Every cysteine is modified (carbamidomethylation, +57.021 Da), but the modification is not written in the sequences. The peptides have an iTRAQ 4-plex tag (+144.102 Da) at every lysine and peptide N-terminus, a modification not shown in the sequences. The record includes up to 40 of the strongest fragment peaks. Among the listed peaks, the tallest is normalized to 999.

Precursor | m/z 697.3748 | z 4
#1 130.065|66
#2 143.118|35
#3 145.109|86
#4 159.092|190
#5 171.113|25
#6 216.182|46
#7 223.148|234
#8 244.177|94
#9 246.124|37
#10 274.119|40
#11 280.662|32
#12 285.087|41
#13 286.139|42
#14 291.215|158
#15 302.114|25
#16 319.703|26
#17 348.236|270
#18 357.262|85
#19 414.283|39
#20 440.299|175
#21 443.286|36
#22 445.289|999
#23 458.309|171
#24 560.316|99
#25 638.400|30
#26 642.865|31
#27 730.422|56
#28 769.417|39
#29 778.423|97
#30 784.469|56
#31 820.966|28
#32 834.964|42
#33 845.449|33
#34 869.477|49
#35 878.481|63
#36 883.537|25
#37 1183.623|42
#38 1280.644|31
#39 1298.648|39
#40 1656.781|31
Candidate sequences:
1. VLTPTQVMNRPSSISWDGLDPGK (high)
Modified residues: only the fixed ones | Cleavages seen: 15 of 22 | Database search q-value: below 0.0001 | Protein: Phosphatidylethanolamine-binding protein 1 (Pebp1, P70296) | Residues: 40-62 | Taxon: Mus musculus | Neutral mass: 2785.470 Da
Explained peaks:
#1 130.065|66 n/a
#2 143.118|35 int(GL-CO)
#3 145.109|86 whole tag
#4 159.092|190 Imm-W
#5 171.113|25 int(GL)
#6 216.182|46 a1
#7 223.148|234 y3^2+
#8 244.177|94 b1
#9 246.124|37 int(SW-CO)
#10 274.119|40 int(SW)
#11 280.662|32 y4^2+
#12 285.087|41 n/a
#13 286.139|42 int(DGL)
#14 291.215|158 y1
#15 302.114|25 int(WD)
#16 319.703|26 n/a
#17 348.236|270 y2
#18 357.262|85 b2
#19 414.283|39 n/a
#20 440.299|175 b3-H2O
#21 443.286|36 n/a
#22 445.289|999 y3
#23 458.309|171 b3
#24 560.316|99 y4
#25 638.400|30 b5-H2O
#26 642.865|31 b10^2+
#27 730.422|56 y6
#28 769.417|39 b13-H2O^2+
#29 778.423|97 b13^2+
#30 784.469|56 b6
#31 820.966|28 n/a
#32 834.964|42 b14^2+
#33 845.449|33 y7
#34 869.477|49 b15-H2O^2+
#35 878.481|63 b15^2+
#36 883.537|25 b7
#37 1183.623|42 n/a
#38 1280.644|31 n/a
#39 1298.648|39 n/a
#40 1656.781|31 n/a

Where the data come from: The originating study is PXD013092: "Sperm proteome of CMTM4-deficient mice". Species sampled: Mus musculus. Sample conditions: material: sperm; itraq mix: Cmtm4 knockout and wild type. Protease used: trypsin. Tandem mass spectra were obtained on Q Exactive.